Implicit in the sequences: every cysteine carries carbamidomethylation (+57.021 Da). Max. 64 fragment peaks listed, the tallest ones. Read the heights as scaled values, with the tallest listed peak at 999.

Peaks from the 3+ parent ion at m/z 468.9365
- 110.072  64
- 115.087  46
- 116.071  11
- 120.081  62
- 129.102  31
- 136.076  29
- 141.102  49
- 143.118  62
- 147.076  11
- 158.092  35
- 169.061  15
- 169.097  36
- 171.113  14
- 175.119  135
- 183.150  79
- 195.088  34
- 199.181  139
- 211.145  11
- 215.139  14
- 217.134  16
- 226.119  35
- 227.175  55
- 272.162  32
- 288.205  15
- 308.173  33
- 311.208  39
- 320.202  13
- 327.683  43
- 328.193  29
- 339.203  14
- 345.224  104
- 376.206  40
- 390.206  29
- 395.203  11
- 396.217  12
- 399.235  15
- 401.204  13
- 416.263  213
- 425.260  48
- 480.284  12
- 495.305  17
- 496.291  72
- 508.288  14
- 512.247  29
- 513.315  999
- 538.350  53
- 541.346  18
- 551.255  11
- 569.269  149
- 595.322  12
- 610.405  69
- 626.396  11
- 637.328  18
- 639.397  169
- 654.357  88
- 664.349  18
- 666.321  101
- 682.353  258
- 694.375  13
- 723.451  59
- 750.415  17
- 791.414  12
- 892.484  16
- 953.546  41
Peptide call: SSTVHGIPLPAGLR
Assignment confidence: very strong
Formula: C62H105N19O18; Mass error: -0.6 ppm; Explained intensity: 68%; Cleavages seen: 9 of 13; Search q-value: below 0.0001; Measured neutral mass: 1403.788 Da; Residues whose order the peaks leave open: S1-H5
Peak identities: {"y_5": 513.315, "b_7": 682.353, "y_4": 416.263, "b_6": 569.269, "y_1": 175.119, "y_3": 345.224, "a_7": 654.357, "int IP-CO": 183.150, "y_5-NH3": 496.291, "imm(H)": 110.072, "int GI-CO": 143.118, "y_7": 723.451, "int PA-CO": 141.102, "int PA": 169.097, "int PAG": 226.119, "y_1-NH3": 158.092, "int HG": 195.088, "int HGI": 308.173, "b_8^2": 390.206, "b_5": 512.247, "b_9": 892.484, "y_2": 288.205, "y_4-NH3": 399.235, "int LPAG": 339.203, "int GI": 171.113, "int TVHG": 395.203, "y_6": 626.396, "b_6-H2O": 551.255, "a_2": 147.076, "int IP": 211.145}

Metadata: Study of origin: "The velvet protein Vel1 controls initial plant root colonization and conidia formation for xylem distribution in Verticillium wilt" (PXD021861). The sample comes from Verticillium dahliae JR2. The sample: strain: JR2; material: mycelium; medium: potato dextrose medium; time: 72 h growth; extract: GFP-Trap affinity pull-down. Proteins were subjected to digestion with trypsin. The peptides were measured on Q Exactive HF. Fragment m/z values are singly charged equivalents where a charge could be assigned, and as recorded otherwise.